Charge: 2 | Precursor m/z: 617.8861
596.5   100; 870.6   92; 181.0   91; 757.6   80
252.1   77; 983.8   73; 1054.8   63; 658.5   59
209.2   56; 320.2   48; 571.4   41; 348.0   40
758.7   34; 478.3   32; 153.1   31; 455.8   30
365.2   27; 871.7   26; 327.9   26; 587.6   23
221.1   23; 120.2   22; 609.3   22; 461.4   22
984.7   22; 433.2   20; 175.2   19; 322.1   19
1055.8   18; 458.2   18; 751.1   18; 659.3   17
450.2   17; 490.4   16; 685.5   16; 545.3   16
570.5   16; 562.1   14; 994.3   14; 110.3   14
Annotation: immonium H = 110.3, a1 = 153.1, y1 = 175.2, b1 = 181.0, b2 = 252.1, b3 = 365.2, b4 = 478.3, y5 = 571.4, y6 = 658.5, y6 M+1 = 659.3, y7 = 757.6, y7 M+1 = 758.7, y8 = 870.6, y8 M+1 = 871.7, y9 = 983.8, y9 M+1 = 984.7, y10 = 1054.8, y10 M+1 = 1055.8
Proposed peptides:
1) (carb)-HALLVSLLGIR [90%]
Modifications: carbamylation on the N-terminus; Formula: C56H99N17O14; Calculated monoisotopic mass: 1233.7557 Da; Error: +1.5 ppm; Explained intensity: 58%; Backbone bonds with an ion: 7 of 10; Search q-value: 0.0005; Protein match: Sulfate adenylyltransferase subunit 1 (cysN, A9W4X1); Species: Methylorubrum extorquens; Neutral mass: 1233.758 Da; Order not shown by the fragments: L7-I10

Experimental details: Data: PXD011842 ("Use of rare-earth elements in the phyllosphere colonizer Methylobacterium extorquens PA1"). In terms of species, the sample is from Methylorubrum extorquens PA1. Experimental condition: strain: PA1; material: bacterial cells. Digestion: trypsin. Run on Orbitrap Fusion, fragmented with HCD. Fragment m/z values are accurate only to about 0.5.